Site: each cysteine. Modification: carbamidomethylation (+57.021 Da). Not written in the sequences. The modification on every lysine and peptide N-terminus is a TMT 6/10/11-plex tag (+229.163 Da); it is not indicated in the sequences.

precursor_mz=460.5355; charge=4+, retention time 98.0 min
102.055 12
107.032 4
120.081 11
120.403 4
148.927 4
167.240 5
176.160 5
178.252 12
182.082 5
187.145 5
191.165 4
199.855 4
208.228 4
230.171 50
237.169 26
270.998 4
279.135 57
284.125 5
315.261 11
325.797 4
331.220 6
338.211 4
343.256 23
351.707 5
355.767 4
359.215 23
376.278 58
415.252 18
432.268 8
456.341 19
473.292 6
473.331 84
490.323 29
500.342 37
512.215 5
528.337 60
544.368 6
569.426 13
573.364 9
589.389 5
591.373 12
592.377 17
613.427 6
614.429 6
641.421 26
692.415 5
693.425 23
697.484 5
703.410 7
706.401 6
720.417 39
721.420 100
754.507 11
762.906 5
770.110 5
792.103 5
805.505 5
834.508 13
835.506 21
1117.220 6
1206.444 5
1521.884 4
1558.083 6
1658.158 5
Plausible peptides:
1. LLLAGGVNPGEVNK: very high
Modifications: only the fixed ones
Molecular formula: C77[13C]8H145N19[15N]2O23
Calculated mass: 1838.1031 Da
Explained intensity: 24%
From protein: NMT1/THI5 like domain protein (Dhaf_2659, B8FW73)
Organism: Desulfitobacterium hafniense
Neutral mass: 1838.113 Da
Order not shown by the fragments: A4-G5, V7-E11
Peak annotations: 376.278 [y1]; 230.171 [tag ion]; 490.323 [y2]; 343.256 [b1]; 456.341 [b2]; 569.426 [b3]; 102.055 [imm. E]; 754.507 [b6]; 315.261 [a1]; 473.292 [y2-NH3]; 589.389 [y3]; 697.484 [b5]

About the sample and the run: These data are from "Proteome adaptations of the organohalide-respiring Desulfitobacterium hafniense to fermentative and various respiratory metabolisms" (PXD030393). The origin of the sample is Desulfitobacterium hafniense DCB-2. Experimental condition: strain: DCB-2; material: cells; extract: OFF-Gel peptide fraction; fraction: 03. The enzyme used for digestion was trypsin. Mass spectrometer Orbitrap Fusion Lumos, fragmentation HCD.